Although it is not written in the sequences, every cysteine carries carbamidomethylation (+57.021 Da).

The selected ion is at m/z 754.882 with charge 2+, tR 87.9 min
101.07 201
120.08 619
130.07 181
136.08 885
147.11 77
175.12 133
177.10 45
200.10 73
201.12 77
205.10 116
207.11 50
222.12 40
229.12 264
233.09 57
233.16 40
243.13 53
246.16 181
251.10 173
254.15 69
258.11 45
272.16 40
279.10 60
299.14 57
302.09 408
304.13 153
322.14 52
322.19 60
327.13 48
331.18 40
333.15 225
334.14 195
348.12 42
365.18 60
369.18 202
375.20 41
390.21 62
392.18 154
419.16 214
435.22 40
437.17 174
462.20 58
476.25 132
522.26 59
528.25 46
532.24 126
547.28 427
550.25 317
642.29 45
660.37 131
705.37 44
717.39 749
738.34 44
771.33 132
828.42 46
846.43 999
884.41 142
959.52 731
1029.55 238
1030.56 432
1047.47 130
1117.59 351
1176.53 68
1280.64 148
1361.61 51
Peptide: IDYSAIEGIATEAR
ID confidence: 0.99
Other contenders: none in contention
Elemental formula: C65H105N17O24
Backbone bonds with an ion: 12 of 13
Protein match: tRNA uridine 5-carboxymethylaminomethyl modification enzyme MnmG (mnmG, A0A3Q8CXQ8)
Location: 581-594
Protein's organism: Liquorilactobacillus hordei
Measured neutral mass: 1507.749 Da
Fragment ions: 175.12 y1, 246.16 y2, 375.20 y3, 476.25 y4, 547.28 y5, 660.37 y6, 717.39 y7, 846.43 y8, 959.52 y9, 1030.56 y10, 1117.59 y11, 1280.64 y12, 229.12 b2, 392.18 b3, 550.25 b5, 828.42 y8-H2O, 532.24 b5-H2O, 201.12 a2, 522.26 a5, 233.09 int YS-H2O, 243.13 int IE, 251.10 int YS, 254.15 int SAI-H2O, 272.16 int SAI, 279.10 int DY, 304.13 int YSA-H2O, 322.14 int YSA, 437.17 int DYSA, 136.08 imm. Y

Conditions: Recorded for this sample: organism: Liquorilactobacillus hordei; strain: TMW 1.1822; material: whole culture cells; treatment: none (single culture); time: 10 hour; medium: water kefir medium. The digesting enzyme was trypsin. Data were collected with HCD fragmentation on Q Exactive HF.